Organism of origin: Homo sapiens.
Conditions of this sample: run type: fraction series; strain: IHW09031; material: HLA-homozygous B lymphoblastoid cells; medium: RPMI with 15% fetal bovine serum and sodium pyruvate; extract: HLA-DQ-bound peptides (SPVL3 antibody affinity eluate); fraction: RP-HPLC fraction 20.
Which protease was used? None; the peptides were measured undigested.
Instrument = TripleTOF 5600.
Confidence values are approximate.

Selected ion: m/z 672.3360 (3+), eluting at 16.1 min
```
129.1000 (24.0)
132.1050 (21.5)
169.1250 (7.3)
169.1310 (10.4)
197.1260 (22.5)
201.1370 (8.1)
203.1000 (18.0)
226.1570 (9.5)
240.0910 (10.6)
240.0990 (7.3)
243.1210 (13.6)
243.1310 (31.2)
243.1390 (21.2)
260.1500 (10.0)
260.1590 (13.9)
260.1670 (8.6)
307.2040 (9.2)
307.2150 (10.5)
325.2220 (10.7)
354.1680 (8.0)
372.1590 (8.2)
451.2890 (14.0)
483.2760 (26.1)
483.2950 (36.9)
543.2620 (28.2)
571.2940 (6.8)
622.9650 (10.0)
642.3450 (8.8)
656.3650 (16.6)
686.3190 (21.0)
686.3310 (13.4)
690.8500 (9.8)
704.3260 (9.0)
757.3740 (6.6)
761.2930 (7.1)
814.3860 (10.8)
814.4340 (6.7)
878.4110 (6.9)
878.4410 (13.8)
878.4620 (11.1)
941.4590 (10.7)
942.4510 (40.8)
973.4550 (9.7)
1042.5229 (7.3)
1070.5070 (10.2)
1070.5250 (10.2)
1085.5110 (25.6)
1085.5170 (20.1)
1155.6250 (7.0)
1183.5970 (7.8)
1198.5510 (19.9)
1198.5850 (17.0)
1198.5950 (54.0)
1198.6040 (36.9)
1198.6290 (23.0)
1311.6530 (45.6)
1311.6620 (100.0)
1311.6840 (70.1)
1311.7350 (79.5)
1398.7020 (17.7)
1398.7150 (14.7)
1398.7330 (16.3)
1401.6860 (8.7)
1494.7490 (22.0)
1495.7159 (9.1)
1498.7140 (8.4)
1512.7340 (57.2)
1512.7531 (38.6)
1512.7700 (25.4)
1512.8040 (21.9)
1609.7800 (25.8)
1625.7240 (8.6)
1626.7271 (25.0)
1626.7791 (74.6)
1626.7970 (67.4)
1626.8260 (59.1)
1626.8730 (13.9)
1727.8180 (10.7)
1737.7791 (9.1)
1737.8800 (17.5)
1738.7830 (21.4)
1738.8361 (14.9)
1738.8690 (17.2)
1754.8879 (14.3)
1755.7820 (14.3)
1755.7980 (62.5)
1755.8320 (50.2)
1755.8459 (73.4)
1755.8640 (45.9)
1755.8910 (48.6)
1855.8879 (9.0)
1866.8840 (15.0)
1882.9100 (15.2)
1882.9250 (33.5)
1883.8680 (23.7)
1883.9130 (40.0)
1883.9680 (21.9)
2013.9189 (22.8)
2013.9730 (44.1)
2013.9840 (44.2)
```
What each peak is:
ion	m/z
y1	132.1050
y2	260.1590
y6	704.3260
b2	226.1570
b3	325.2220
b5	571.2940
b6	686.3190
b7	814.3860
b9	1085.5110
b9++	543.2620
b10	1198.5850
b11	1311.6620
b11++	656.3650
b12	1398.7020
b13	1512.7531
b14	1626.7970
b15	1755.8320
b15++	878.4110
b16	1883.9130
b16++	942.4510
y2-NH3	243.1310
y10-H2O	1183.5970
b3-H2O	307.2150
b12-H2O++	690.8500
b13-H2O	1494.7490
b13-NH3	1495.7159
b14-NH3	1609.7800
b15-H2O	1737.7791
b15-NH3	1738.7830
b16-NH3	1866.8840
a16	1855.8879
NEQ internal	372.1590
Ranked matches:
1. KPVMDDQRDLISNNEQL | firm
Elemental formula: C83H139N25O31S
Monoisotopic mass: 2013.9790 Da
Matched intensity: 31%
Species: Homo sapiens
Measured neutral mass: 2013.986 Da
Residues whose order the peaks leave open: K1-P2, M4-D5, R8-D9